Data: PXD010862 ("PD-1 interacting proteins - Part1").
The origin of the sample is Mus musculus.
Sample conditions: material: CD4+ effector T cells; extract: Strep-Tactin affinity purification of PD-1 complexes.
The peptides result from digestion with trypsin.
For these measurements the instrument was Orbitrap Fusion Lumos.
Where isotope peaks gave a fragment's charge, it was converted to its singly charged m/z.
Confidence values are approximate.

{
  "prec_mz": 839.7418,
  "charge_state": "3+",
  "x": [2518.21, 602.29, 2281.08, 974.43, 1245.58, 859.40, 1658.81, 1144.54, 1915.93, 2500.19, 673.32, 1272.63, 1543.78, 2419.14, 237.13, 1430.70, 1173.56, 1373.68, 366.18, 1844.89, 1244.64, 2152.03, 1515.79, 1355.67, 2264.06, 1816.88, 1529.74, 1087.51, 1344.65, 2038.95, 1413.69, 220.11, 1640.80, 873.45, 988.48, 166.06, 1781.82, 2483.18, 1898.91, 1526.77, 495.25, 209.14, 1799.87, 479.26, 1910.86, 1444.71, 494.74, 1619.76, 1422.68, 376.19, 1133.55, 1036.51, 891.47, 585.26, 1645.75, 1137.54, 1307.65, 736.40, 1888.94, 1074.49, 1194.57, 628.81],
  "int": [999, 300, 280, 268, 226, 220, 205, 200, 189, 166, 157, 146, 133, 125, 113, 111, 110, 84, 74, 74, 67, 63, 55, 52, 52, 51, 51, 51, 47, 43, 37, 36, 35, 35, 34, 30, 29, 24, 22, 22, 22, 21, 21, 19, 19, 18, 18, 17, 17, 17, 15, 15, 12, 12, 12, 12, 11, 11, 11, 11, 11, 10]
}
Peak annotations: y5 602.29, y20 2281.08, y8 974.43, y11 1245.58, y7 859.40, b15 1658.81, y10 1144.54, b17 1915.93, y6 673.32, b11 1272.63, b14 1543.78, b2 237.13, b13 1430.70, b10 1173.56, b12 1373.68, b3 366.18, b16 1844.89, a11 1244.64, y19 2152.03, a14 1515.79, b12-H2O 1355.67, y20-NH3 2264.06, a16 1816.88, y14 1529.74, y9 1087.51, y12 1344.65, y18 2038.95, b15-H2O 1640.80, b7 873.45, b8 988.48, y16 1781.82, b17-NH3 1898.91, b8++ M+1 495.25, a2 209.14, b4 479.26, y17 1910.86, b8++ 494.74, y3 376.19, y5-NH3 585.26, b6 736.40
Sequence: VHELKEHN[+0.9840]GQVTGIDWAPESNR
Certainty: 0.99
Modifications: deamidation on N8 | Elemental formula: C108H165N33O37 | Calculated monoisotopic mass: 2516.2044 Da | Precursor mass error: -0.3 ppm | Intensity explained: 69% | Cleavages seen: 16 of 21 | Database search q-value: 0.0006 | Protein's organism: Mus musculus | Neutral mass: 2516.204 Da | Residues whose order the peaks leave open: V1-H2, G9-Q10, P18-E19, S20-R22